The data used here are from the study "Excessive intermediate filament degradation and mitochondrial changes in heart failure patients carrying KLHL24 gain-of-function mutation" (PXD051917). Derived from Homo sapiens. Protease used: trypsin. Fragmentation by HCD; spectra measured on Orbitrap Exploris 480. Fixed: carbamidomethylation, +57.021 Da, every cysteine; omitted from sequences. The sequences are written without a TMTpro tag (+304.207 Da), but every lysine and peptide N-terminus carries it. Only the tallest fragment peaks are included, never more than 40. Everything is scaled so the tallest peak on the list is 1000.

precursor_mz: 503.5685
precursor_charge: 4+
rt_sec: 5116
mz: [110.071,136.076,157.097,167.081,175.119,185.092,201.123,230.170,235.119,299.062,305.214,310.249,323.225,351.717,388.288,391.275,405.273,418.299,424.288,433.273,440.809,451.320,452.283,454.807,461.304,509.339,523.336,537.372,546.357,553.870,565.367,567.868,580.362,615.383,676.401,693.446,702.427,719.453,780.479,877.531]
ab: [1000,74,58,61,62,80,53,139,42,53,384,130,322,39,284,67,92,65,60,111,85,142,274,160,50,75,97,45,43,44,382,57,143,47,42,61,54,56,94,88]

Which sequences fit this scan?
FLHKPSIEK
Certainty: high, 99%

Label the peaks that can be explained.
110.071: Imm-H; 157.097: internal PS-CO; 167.081: internal PS-H2O; 185.092: internal PS; 201.123: internal SI; 305.214: cleaved tag; 351.717: b(3)++; 424.288: a(1); 451.320: y(1); 452.283: b(1); 537.372: a(2); 565.367: b(2); 567.868: b(4)++; 580.362: y(2); 693.446: y(3); 702.427: b(3); 780.479: y(4); 877.531: y(5)

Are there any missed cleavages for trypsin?
It has none.